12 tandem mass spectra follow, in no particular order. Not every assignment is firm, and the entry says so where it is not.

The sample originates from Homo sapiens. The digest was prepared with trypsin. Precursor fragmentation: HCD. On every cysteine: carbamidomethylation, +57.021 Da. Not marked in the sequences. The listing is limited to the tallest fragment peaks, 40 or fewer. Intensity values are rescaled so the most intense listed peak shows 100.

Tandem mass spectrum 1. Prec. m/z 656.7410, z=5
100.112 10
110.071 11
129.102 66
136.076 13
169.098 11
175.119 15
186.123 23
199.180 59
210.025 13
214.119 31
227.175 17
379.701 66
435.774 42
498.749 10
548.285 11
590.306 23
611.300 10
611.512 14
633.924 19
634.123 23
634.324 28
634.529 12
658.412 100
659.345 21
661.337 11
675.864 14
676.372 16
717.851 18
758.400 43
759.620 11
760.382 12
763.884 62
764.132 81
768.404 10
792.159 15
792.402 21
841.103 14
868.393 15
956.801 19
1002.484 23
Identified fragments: 175.119 = y1 +R | 590.306 = y5 | 661.337 = y6 +A | 758.400 = y7 +P | 379.701 = y7 2+ | 548.285 = y10 2+ +LSH | 676.372 = y12 2+ +KQ | 633.924 = y27 5+ | 227.175 = b2 +IL | 841.103 = b21 3+ | 199.180 = a2 | 110.071 = immonium H | 634.123 = y27 5+ 13C | 634.324 = y27 5+ 13C2 | 634.529 = y27 5+ 13C3
Candidate peptides: {"ILGKNEETLREEEEEKKQLSHPANFGPR picked at isotope +1": 0.70, "ILGKN[Deamidated]EETLREEEEEKKQLSHPANFGPR": 0.15, "anything else": 0.15}
The extra dalton could be deamidation or an isotope peak.

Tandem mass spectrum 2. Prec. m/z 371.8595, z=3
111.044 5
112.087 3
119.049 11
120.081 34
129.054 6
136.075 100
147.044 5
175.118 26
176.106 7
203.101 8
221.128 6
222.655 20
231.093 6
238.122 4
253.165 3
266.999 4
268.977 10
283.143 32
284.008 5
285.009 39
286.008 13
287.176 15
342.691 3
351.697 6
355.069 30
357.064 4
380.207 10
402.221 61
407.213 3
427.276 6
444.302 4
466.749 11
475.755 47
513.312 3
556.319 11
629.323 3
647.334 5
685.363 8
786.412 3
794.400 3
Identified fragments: 175.118 = y1 +R | 444.302 = y3 +LR | 222.655 = y3 2+ | 287.176 = y4 2+ +E | 351.697 = y5 2+ +E | 402.221 = y6 2+ +T | 475.755 = y7 2+ +F | 427.276 = y3-NH3 | 556.319 = y4-NH3 | 685.363 = y5-NH3 | 342.691 = y5-H2O 2+ | 786.412 = y6-NH3 | 466.749 = y7-H2O 2+ | 283.143 = a2 | 112.087 = immonium R-NH3 | 120.081 = immonium F | 136.075 = immonium Y
Candidate peptides: {"YFTEELRR": 0.99}

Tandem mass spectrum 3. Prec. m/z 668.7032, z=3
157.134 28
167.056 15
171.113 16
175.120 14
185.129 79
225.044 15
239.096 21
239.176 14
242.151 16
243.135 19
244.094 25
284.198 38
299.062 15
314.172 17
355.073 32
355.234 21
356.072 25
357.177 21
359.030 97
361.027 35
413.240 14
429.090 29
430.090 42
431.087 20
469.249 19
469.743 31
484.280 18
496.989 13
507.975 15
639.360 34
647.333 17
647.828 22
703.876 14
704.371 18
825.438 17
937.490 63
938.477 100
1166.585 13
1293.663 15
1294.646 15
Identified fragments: 175.120 = y1 +R | 639.360 = y5 | 938.477 = y8 +PSN[Deamidated] | 469.743 = y8 2+ | 1166.585 = y10 +DL | 1294.646 = y12 +GA | 647.828 = y12 2+ | 704.371 = y13 2+ +I | 825.438 = y15 2+ +LE | 185.129 = b2 +IA | 284.198 = b3 +V | 355.234 = b4 +A | 937.490 = y18-NH3 2+ | 157.134 = a2 | 171.113 = internal AV | 242.151 = internal AVA | 243.135 = internal LE | 244.094 = internal GAD | 314.172 = internal ALE | 357.177 = internal IGAD | 413.240 = internal VALE
Candidate peptides: {"IAVALEIGADLPSN[Deamidated]HVIDR": 0.99}

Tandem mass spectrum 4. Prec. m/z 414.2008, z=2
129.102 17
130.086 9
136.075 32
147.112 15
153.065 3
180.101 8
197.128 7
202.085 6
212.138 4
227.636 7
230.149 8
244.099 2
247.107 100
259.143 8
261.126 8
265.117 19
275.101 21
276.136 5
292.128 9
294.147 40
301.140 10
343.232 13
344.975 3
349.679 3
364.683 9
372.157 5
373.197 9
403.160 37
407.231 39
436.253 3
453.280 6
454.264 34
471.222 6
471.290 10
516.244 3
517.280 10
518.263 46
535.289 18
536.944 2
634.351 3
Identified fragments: 147.112 = y1 +K | 294.147 = y2 +M[Oxidation] | 407.231 = y3 +L | 535.289 = y4 +Q | 349.679 = y5 2+ +Y | 129.102 = y1-H2O | 130.086 = y1-NH3 | 230.149 = y2-CH4SO | 276.136 = y2-H2O | 343.232 = y3-CH4SO | 471.290 = y4-CH4SO | 517.280 = y4-H2O | 518.263 = y4-NH3 | 634.351 = y5-CH4SO | 275.101 = b2-H2O | 403.160 = b3-H2O | 516.244 = b4-H2O | 265.117 = a2 | 261.126 = internal LM[Oxidation] | 292.128 = internal YQ | 136.075 = immonium Y
Candidate peptides: {"EYQLM[Oxidation]K": 0.99}

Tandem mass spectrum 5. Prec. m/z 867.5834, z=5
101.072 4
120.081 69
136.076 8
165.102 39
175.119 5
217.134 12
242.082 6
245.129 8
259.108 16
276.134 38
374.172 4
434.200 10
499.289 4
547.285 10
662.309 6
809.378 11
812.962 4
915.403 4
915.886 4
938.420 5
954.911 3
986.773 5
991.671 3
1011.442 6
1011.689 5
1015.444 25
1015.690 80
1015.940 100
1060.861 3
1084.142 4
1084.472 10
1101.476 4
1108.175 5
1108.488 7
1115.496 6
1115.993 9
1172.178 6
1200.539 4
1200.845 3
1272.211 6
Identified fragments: 175.119 = y1 +R | 434.200 = y4 +GSD | 547.285 = y5 +L | 662.309 = y6 +D | 809.378 = y7 +F | 938.420 = y8 +E | 1101.476 = y9 +Y | 1115.496 = y18 2+ | 1272.211 = y31 3+ | 276.134 = b2 +FQ | 1084.472 = y9-NH3 | 259.108 = b2-NH3 | 374.172 = internal PFE | 101.072 = immonium Q | 120.081 = immonium F | 136.076 = immonium Y | 1115.993 = y18 2+ 13C
Candidate peptides: {"FQPFESYDSRPCLPEHNPYRPSYSYDYEFDLGSDR": 0.90}

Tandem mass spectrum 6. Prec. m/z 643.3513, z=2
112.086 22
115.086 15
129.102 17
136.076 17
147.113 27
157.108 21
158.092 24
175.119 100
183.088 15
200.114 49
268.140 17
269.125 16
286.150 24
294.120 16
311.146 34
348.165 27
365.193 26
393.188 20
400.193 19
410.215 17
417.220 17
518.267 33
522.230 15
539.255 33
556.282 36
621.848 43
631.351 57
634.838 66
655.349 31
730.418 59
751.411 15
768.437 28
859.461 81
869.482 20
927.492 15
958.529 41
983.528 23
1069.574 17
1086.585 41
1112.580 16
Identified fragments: 175.119 = y1 +R | 417.220 = y3 +NQ | 518.267 = y4 +T | 631.351 = y5 +L | 730.418 = y6 +V | 859.461 = y7 +E | 958.529 = y8 +V | 1086.585 = y9 +Q | 200.114 = b1 +[Carbamyl]-R | 556.282 = b4 +QVE | 655.349 = b5 +V | 768.437 = b6 +L | 869.482 = b7 +T | 983.528 = b8 +N | 157.108 = y1-H2O | 158.092 = y1-NH3 | 286.150 = y2-NH3 | 400.193 = y3-NH3 | 311.146 = b2-NH3 | 410.215 = b3-NH3 | 539.255 = b4-NH3 | 751.411 = b6-NH3 | 634.838 = p-NH3 2+ | 112.086 = immonium R-NH3
Candidate peptides: {"[Carbamyl]-RQVEVLTNQR": 0.99}

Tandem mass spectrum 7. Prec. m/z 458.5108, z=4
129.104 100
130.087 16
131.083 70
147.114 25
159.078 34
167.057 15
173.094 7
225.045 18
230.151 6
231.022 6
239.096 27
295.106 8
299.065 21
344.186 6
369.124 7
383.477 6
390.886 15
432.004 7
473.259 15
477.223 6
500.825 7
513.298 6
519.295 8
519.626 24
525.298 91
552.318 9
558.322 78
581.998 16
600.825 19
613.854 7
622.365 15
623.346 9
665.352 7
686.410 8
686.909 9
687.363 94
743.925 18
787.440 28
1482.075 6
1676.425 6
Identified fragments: 147.114 = y1 +K | 500.825 = y8 2+ | 622.365 = y10 2+ +QD | 686.410 = y11 2+ +K | 743.925 = y12 2+ +D | 787.440 = y13 2+ +S | 525.298 = y13 3+ | 558.322 = y14 3+ +V | 581.998 = y15 3+ +A | 159.078 = b2 +SA | 129.104 = y1-H2O | 130.087 = y1-NH3 | 613.854 = y10-NH3 2+ | 131.083 = a2 | 230.151 = a3 | 686.909 = y11 2+ 13C
Candidate peptides: {"SAVSDKQDRLNQTLKK": 0.99}

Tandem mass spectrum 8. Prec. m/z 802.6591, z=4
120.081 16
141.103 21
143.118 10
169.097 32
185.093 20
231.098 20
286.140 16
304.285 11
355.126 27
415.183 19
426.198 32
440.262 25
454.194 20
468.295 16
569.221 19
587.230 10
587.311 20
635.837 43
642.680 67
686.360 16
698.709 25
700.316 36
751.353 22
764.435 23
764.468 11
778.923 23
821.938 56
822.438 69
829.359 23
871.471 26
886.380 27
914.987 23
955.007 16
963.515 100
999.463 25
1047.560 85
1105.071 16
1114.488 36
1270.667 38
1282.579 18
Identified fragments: 440.262 = y4 | 587.311 = y12 2+ | 1270.667 = y13 +P | 635.837 = y13 2+ | 686.360 = y14 2+ +T | 821.938 = y17 2+ +SAL | 871.471 = y18 2+ +V | 914.987 = y19 2+ +S | 963.515 = y20 2+ +P | 642.680 = y20 3+ | 1047.560 = y22 2+ +PA | 698.709 = y22 3+ | 1105.071 = y23 2+ +D | 587.230 = b5 | 700.316 = b6 +I | 829.359 = b7 +E | 886.380 = b8 +G | 999.463 = b9 +L | 1114.488 = b10 +D | 1282.579 = b12 +PA | 955.007 = y20-NH3 2+ | 355.126 = b3-H2O | 454.194 = b4-H2O | 569.221 = b5-H2O | 231.098 = a2 | 141.103 = internal PA-CO | 169.097 = internal PA | 185.093 = internal PS | 286.140 = internal GLD | 415.183 = internal DIEG | 822.438 = y17 2+ 13C
Candidate peptides: {"EENVDIEGLDPAPSVSALTPHAGTGPVNPPAR": 0.90}

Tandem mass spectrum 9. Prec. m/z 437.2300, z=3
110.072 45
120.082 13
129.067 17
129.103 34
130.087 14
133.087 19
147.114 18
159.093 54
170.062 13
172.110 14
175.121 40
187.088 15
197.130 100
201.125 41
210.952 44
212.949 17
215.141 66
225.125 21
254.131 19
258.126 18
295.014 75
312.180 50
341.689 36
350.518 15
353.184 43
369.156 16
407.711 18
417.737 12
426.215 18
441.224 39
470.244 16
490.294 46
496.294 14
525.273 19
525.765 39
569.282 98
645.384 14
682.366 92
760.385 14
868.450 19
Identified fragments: 175.121 = y1 +R | 312.180 = y2 +H | 441.224 = y3 +E | 569.282 = y4 +Q | 682.366 = y5 +L | 341.689 = y5 2+ | 868.450 = y6 +W | 470.244 = y7 2+ +A | 426.215 = y6-NH3 2+ | 525.273 = y8-H2O 2+ | 525.765 = y8-NH3 2+ | 225.125 = b2-H2O | 353.184 = b3-H2O | 215.141 = a2 | 258.126 = internal AW | 110.072 = immonium H | 159.093 = immonium W
Candidate peptides: {"EIQAWLQEHR": 0.99}

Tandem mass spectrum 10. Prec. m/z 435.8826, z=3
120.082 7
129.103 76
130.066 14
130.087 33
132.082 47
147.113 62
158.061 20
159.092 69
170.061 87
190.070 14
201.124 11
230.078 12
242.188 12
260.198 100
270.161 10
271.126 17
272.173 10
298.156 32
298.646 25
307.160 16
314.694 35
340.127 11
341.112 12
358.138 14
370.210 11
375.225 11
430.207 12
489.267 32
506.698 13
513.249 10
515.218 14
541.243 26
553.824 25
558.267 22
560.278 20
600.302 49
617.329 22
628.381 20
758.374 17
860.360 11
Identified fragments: 147.113 = y1 +K | 260.198 = y2 +I | 375.225 = y3 +D | 489.267 = y4 +N | 617.329 = y5 +Q | 560.278 = y9 2+ | 558.267 = b4 | 129.103 = y1-H2O | 130.087 = y1-NH3 | 242.188 = y2-H2O | 600.302 = y5-NH3 | 298.156 = b2-NH3 | 541.243 = b4-NH3 | 271.126 = b4-NH3 2+ | 430.207 = p-NH3 3+ | 230.078 = internal ND | 358.138 = internal QND | 159.092 = immonium W
Candidate peptides: {"WKQN[Deamidated]MQNDIK": 0.55, "WKQ[Deamidated]NMQNDIK": 0.45}
The fragments leave the site open.

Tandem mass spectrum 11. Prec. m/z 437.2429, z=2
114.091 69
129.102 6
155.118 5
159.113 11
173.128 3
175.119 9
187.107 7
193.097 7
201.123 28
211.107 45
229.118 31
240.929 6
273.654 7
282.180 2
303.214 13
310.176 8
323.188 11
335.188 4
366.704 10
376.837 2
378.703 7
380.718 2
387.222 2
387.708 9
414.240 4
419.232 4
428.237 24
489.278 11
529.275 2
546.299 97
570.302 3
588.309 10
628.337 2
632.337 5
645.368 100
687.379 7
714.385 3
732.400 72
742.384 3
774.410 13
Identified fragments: 175.119 = y1 +R | 303.214 = y2 +K | 489.278 = y4 +GE | 546.299 = y5 +G | 273.654 = y5 2+ | 645.368 = y6 +V | 323.188 = y6 2+ | 732.400 = y7 +S | 366.704 = y7 2+ | 229.118 = b2 +[Acetyl]-VS | 529.275 = y5-NH3 | 628.337 = y6-NH3 | 714.385 = y7-H2O | 211.107 = b2-H2O | 310.176 = b3-H2O | 114.091 = a1 | 201.123 = a2 | 428.237 = p-H2O 2+ | 159.113 = internal SV-CO | 187.107 = internal SV
Candidate peptides: {"[Acetyl]-VSVGGEKR": 0.99}

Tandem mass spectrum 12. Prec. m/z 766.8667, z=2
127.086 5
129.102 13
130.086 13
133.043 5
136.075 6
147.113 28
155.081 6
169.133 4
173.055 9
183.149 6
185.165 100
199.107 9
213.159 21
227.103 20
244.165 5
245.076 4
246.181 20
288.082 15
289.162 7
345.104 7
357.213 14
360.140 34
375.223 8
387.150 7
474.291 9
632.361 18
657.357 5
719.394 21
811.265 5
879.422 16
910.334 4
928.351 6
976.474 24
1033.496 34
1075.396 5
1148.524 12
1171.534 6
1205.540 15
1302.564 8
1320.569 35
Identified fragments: 147.113 = y1 +K | 246.181 = y2 +V | 375.223 = y3 +E | 474.291 = y4 +V | 632.361 = y6 +GT | 719.394 = y7 +S | 879.422 = y8 +C | 976.474 = y9 +P | 1033.496 = y10 +G | 1148.524 = y11 +D | 1205.540 = y12 +G | 1320.569 = y13 +N[Deamidated] | 213.159 = b2 +LV | 129.102 = y1-H2O | 130.086 = y1-NH3 | 357.213 = y3-H2O | 1302.564 = y13-H2O | 185.165 = a2 | 127.086 = internal GP-CO | 155.081 = internal GP | 173.055 = internal N[Deamidated]G | 288.082 = internal N[Deamidated]GD | 345.104 = internal N[Deamidated]GDG | 387.150 = internal VN[Deamidated]GD | 133.043 = immonium C(cam)
Candidate peptides: {"LVN[Deamidated]GDGPCSGTVEVK": 0.99}